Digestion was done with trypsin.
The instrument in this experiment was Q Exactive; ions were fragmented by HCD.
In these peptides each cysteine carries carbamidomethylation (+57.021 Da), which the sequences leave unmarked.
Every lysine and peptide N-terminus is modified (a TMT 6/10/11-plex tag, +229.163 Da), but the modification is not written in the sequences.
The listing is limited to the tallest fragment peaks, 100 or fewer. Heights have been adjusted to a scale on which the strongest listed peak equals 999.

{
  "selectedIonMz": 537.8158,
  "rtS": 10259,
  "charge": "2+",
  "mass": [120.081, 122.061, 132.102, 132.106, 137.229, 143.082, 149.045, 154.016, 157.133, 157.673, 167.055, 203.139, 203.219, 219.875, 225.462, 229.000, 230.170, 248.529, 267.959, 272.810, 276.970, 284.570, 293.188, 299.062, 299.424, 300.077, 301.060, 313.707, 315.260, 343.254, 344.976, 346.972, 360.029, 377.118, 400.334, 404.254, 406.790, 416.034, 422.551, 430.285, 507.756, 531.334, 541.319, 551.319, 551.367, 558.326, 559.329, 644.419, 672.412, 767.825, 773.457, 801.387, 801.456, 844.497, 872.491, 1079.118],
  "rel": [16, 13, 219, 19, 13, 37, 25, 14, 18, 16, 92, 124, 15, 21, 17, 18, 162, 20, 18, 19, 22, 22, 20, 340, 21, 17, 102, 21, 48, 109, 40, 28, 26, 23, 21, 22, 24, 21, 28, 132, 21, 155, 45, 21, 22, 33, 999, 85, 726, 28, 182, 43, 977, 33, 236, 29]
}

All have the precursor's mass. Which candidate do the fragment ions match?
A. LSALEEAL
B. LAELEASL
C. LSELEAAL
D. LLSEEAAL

LSELEAAL (C). Counting the matched b and y ions gives 5 for A, 2 for B, 8 for C and 6 for D.

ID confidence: firm
Annotated peaks: b3 at 559.33; b5 at 801.46; b4 at 672.41; b6 at 872.49; y1 at 132.10; a5 at 773.46; intact tag at 230.17; a3 at 531.33; b2 at 430.29; y2 at 203.14; b1 at 343.25; a4 at 644.42; a1 at 315.26; b3-H2O at 541.32; internal AA at 143.08; a6 at 844.50